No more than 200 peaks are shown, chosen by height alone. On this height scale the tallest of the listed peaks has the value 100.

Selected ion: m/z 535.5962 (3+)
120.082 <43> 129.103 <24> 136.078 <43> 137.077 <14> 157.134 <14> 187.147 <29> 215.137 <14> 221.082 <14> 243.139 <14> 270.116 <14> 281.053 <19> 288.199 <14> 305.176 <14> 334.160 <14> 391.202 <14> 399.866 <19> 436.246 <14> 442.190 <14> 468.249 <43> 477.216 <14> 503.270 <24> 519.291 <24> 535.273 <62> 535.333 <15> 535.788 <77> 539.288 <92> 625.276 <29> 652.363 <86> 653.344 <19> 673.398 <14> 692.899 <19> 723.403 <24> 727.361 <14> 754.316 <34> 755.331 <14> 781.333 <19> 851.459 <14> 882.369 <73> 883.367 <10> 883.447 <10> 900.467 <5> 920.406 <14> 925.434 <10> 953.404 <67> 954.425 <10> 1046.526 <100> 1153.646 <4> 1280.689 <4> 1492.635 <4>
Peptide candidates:
1. [Gln->pyro-Glu]-QGTFHAEQAIAYGTK: 90%
Chemical formula: C72H105N19O23
Monoisotopic mass: 1603.7631 Da
Cleavages seen: 6 of 14
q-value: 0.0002
Neutral mass: 1603.767 Da
Peak annotations: 539.288 y(5), 652.363 y(6), 882.369 b(8), 953.404 b(9), 120.082 immonium F, 136.078 immonium Y, 468.249 y(4), 754.316 b(7), 625.276 b(6), 129.103 y(1)-18, 723.403 y(7), 477.216 b(9)^2+, 851.459 y(8), 883.367 b(8) isotope

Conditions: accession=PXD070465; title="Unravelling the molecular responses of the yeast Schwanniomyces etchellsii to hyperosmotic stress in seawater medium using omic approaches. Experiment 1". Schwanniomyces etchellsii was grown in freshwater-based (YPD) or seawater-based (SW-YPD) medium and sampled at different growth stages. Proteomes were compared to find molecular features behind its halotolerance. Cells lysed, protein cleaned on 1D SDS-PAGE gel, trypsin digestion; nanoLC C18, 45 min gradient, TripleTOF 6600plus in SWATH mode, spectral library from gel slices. Digestion of the proteins employed trypsin. Tandem mass spectra were obtained on TripleTOF 6600+.